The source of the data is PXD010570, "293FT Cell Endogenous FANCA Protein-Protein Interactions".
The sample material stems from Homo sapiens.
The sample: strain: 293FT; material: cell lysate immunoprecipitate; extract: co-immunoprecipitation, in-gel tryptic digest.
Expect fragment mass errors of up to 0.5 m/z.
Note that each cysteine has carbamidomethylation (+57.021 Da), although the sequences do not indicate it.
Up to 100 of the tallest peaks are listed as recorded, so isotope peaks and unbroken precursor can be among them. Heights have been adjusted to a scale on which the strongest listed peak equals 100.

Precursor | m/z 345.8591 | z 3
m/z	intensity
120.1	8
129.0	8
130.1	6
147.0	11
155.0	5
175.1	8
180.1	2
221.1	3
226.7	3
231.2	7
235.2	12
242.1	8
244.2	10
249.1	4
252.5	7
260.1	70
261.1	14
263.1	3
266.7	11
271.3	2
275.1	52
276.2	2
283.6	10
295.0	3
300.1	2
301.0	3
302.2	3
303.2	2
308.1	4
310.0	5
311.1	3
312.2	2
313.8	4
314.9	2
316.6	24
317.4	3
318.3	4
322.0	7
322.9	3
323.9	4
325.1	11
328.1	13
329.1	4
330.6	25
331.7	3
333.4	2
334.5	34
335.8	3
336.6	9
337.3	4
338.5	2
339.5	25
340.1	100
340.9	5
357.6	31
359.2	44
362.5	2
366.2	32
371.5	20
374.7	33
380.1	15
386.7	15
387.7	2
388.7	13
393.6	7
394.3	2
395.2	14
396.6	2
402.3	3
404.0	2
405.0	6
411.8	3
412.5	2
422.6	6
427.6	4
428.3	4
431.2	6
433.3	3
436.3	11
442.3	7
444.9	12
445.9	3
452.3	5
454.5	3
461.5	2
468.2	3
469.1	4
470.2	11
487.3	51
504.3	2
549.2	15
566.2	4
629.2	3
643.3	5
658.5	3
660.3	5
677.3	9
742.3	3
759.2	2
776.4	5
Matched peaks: y1 +R (175.1), y3 +AI (359.2), y4 +K (487.3), y4^2 (244.2), y6^2 +GS (316.6), y7^2 +K (380.1), b5 (549.2), b5^2 (275.1), b6 +K (677.3), b6^2 (339.5), b7^2 +A (374.7), y8-H2O^2 (444.9), precursor-H2O^3 (340.1)
Leading candidate: EM[+15.9949]KGSKAIR
Certainty: 0.98
PTMs: oxidation on M2
Formula: C42H78N14O14S
Calculated monoisotopic mass: 1034.5543 Da
Backbone bonds with an ion: 6 of 8
Source protein: Zinc finger protein 624 (ZNF624, Q9P2J8)
Location: 250-258
Organism: Homo sapiens